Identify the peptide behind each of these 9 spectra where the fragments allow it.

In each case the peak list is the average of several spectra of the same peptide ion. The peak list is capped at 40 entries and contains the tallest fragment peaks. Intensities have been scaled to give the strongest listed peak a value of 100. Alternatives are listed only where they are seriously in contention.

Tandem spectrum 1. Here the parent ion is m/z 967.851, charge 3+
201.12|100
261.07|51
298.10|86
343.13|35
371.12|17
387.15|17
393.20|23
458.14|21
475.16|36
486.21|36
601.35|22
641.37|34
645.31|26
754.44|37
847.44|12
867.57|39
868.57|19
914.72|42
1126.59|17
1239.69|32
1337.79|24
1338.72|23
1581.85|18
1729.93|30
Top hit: EVSIGIDPYVVFQ(deam)DVDWALLIGAKPR, probability 0.90
Elemental formula: C136H209N31O39 | Calculated mass: 2900.5324 Da | Organism: Zea mays
Peak identities: a2+ (201.12), b3-H2O+ (298.10), y16++ (914.72), y8+ (867.57), y7+ (754.44), b5+ (486.21), y6+ (641.37), y11+ (1239.69), y15+ (1729.93), y12+ (1338.72), a5+ (458.14), y8+ 13C (868.57)

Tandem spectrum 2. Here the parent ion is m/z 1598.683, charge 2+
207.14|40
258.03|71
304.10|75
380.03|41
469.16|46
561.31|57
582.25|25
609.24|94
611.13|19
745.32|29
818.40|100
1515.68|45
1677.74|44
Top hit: AYSASFYPC(cam)MDILYEC(cam)YEDVASGSEIR, probability 0.60
Peak identities: y8+ (818.40), b6-H2O+ (609.24), b3-H2O+ (304.10), y5+ (561.31), y14+ (1677.74), a2+ (207.14)

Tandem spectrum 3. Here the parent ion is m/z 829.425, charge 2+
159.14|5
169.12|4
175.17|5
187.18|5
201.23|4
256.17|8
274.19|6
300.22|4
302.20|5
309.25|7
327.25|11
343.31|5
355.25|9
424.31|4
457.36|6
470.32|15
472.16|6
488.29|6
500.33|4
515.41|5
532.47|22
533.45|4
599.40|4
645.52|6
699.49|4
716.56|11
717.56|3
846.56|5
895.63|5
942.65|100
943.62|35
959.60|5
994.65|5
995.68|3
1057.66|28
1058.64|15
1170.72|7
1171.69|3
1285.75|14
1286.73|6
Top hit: EGSVDIDPEALPLFR, probability 0.99
Elemental formula: C74H116N18O25 | Calculated mass: 1656.8359 Da
Peak identities: y8+ (942.65), y8+ 13C (943.62), y9+ (1057.66), y4+ (532.47), y9+ 13C (1058.64), b5-H2O+ (470.32), y11+ (1285.75), y6+ (716.56), b4-H2O+ (355.25), b3-H2O+ (256.17), y10+ (1170.72), y11+ 13C (1286.73), y5+ (645.52), b5+ (488.29), b3+ (274.19), b2+ (187.18), y1+ (175.17), y4-NH3+ (515.41), a2+ (159.14), y4+ 13C (533.45), b2-H2O+ (169.12), y6-NH3+ (699.49), y6+ 13C (717.56), y10+ 13C (1171.69)

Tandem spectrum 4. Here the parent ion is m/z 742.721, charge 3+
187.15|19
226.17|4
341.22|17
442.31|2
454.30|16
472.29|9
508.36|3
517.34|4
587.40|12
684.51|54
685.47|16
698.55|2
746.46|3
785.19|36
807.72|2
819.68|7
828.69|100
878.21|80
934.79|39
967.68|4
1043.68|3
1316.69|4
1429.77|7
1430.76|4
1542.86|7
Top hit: DAATLVSGSGDREGLLPAGGGGIR, probability 0.90
Elemental formula: C92H156N30O34 | Calculated mass: 2225.1400 Da
Peak identities: y18++ (828.69), y19++ (878.21), y8+ or y14++ (684.51), y20++ (934.79), y17++ (785.19), b2+ (187.15), b4-H2O+ (341.22), b5-H2O+ (454.30), y7+ (587.40), b5+ (472.29), y18-H2O++ (819.68), b16+ (1542.86), b15+ (1429.77), b14+ (1316.69), y11+ (967.68), b15+ 13C (1430.76), y5-NH3+ (442.31)

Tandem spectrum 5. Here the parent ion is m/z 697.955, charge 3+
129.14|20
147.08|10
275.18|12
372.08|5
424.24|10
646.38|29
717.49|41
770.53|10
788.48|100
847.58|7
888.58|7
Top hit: ANDSAS(ph)EDGDYVAAENQKK, probability 0.45; alternatively ANDS(ph)ASEDGDYVAAENQKK, probability 0.45
These differ only in where the modification sits.
Peak identities, taking the likeliest candidate: y7+ (788.48), y6+ (717.49), y5+ (646.38), y1-H2O+ (129.14), y2+ (275.18), y1+ (147.08), y7-H2O+ (770.53), y16-H3PO4++ (847.58)

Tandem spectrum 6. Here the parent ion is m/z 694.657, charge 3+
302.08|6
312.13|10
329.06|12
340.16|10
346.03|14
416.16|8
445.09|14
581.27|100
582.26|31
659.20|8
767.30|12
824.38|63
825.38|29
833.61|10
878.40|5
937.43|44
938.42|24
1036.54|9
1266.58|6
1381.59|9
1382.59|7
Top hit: AAMAAADVDDDVLGADPTAHR, probability 0.90
Elemental formula: C85H136N26O33S | Calculated mass: 2080.9484 Da
Peak identities: y5+ (581.27), y8+ (824.38), y9+ (937.43), y5+ 13C (582.26), y8+ 13C (825.38), y9+ 13C (938.42), y7+ (767.30), y2+ (312.13), y16++ (833.61), y13+ (1381.59), y10+ (1036.54), b5+ (416.16), y13+ 13C (1382.59), y12+ (1266.58), b7++ (302.08)

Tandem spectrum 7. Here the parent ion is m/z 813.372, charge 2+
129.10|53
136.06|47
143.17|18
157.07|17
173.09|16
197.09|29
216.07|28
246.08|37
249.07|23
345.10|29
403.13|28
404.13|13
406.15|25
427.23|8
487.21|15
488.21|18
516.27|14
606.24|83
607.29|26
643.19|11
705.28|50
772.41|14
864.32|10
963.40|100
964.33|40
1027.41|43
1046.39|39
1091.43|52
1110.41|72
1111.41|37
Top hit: EISWM(ox)EEVTAAESK, probability 0.90
Elemental formula: C69H108N16O27S | Calculated mass: 1624.7291 Da
Peak identities: y9+ (963.40), y6+ (606.24), y10+ (1110.41), y1-H2O+ (129.10), y7+ (705.28), y9+ 13C (964.33), y10+ 13C (1111.41), y3-H2O+ (345.10), y2-H2O+ (216.07), y6+ 13C (607.29), a4+ or y5-NH3+ (488.21), y5-H2O+ (487.21), b4+ (516.27)

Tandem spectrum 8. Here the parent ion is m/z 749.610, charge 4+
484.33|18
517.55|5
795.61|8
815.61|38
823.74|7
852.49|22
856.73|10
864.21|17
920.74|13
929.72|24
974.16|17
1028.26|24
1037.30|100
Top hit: DFHQPNLAGASIDNGGPREPWHDIHSK, probability 0.60
Peak identities: y19++ (1037.30), y14++ (815.61), y16++ (929.72), y19-H2O++ or b20-H2O++ (1028.26), b7+ (852.49), y4+ (484.33), y15-H2O++ or y15-NH3++ (864.21), y23+++ (823.74)

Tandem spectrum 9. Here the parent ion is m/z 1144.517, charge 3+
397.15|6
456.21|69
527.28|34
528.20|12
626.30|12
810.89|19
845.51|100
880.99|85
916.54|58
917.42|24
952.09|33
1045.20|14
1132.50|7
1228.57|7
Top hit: (ac)-ADPAEHRPAEEDEEAAAAGEDEDTGAQ(deam)VAPIVK, probability 0.90
Elemental formula: C142H219N39O60 | Calculated mass: 3430.5284 Da
Peak identities: b15++ (845.51), b16++ (880.99), y4+ (456.21), b17++ (916.54), y5+ (527.28), b18++ (952.09), b23-H2O+++ or b23-NH3+++ (810.89), b20++ (1045.20), y6+ (626.30), y5+ 13C (528.20), y12+ (1228.57), b4+ (397.15)

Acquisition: Source species: Zea mays. The method of fragmentation was HCD. MS2 resolution: low (0.5 m/z tolerance).